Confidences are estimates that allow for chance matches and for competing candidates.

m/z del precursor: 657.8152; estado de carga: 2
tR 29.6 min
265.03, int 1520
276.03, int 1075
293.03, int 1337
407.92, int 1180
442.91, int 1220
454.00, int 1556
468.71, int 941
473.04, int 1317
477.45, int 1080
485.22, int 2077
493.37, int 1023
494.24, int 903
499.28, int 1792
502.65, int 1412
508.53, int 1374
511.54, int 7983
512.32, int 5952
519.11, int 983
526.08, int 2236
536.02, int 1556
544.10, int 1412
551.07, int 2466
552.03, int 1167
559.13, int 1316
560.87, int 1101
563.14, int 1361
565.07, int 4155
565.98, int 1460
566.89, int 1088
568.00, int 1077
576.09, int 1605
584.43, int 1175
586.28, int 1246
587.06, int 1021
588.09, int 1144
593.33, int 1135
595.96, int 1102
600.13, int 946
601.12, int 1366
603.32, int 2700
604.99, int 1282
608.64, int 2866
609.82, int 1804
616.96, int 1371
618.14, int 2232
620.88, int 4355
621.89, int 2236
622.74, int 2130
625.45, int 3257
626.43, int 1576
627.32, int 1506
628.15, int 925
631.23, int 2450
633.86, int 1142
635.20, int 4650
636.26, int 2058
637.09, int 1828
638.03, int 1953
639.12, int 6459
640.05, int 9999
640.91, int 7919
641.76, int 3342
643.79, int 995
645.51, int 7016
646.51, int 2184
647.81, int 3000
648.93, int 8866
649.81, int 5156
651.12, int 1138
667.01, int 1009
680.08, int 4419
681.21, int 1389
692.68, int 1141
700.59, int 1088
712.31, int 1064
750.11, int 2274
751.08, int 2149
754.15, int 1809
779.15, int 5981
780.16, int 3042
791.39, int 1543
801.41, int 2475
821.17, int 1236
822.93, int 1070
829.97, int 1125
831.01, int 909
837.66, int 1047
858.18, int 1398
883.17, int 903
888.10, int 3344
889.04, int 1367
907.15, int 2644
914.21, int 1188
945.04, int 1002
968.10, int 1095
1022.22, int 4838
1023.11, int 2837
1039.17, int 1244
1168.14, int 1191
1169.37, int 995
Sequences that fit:
- YEDKVDAFAEK - high
Elemental formula: C59H87N13O21; Error: +1.4 ppm; Share of listed intensity explained: 31%; Bonds covered: 8 of 10; Residues the ladder does not order: Y1-E2, E10-K11
Peak identities:
y2: 276.03
y5: 565.07
y6: 680.08
y7: 779.15
y8: 907.15
y9: 1022.22
y9^2+: 511.54
b2: 293.03
b3: 407.92
b4: 536.02
b5: 635.20
b6: 750.11
b7: 821.17
b8: 968.10
b9: 1039.17
b4-NH3: 519.11
b5-NH3: 618.14
a2: 265.03
precursor-H2O^2+: 648.93
y5 M+1: 565.98
b5 M+1: 636.26
y6 M+1: 681.21
y7 M+1: 780.16
y9 M+1: 1023.11

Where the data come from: The protein sample was treated with trypsin for digestion. The fragmentation method was CID. Low-resolution MS/MS; allow 0.5 m/z on fragment masses.